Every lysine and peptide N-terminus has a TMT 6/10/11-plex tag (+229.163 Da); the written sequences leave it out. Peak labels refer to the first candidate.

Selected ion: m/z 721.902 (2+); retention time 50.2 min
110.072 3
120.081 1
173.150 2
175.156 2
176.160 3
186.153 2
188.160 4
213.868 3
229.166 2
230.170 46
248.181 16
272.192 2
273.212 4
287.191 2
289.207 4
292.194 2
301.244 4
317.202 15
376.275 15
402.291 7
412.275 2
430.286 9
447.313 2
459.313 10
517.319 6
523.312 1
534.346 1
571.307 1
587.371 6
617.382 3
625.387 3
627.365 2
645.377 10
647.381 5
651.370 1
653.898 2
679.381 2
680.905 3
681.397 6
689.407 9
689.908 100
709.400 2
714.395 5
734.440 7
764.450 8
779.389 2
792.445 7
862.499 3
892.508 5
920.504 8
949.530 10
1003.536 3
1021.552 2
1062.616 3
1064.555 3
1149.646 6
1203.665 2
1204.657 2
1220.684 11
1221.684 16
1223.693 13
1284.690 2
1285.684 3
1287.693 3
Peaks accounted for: y1 = 376.275, y2 = 523.312, y3 = 651.370, b1 = 317.202, b2 = 430.286, b3 = 517.319, b4 = 645.377, b5 = 792.445, b6 = 920.504, y2-64 = 459.313, y3-64 = 587.371, y4-64 = 734.440, y5-64 = 862.499, y6-64 = 949.530, y7-64 = 1062.616, b2-18 = 412.275, b4-18 = 627.365, b7-64 = 1003.536, a1 = 289.207, a2 = 402.291, a4 = 617.382, a5 = 764.450, a6 = 892.508, p-64(2+) = 689.908, immonium F = 120.081, tag ion = 230.170
Best hit: SISQFQM[Oxidation]K (confident)
Intensity explained: 65% | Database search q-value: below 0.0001

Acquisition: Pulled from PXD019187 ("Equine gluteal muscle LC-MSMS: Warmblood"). The sample was taken from Equus caballus. The sample was digested using trypsin. Tandem mass spectra were obtained on Q Exactive HF.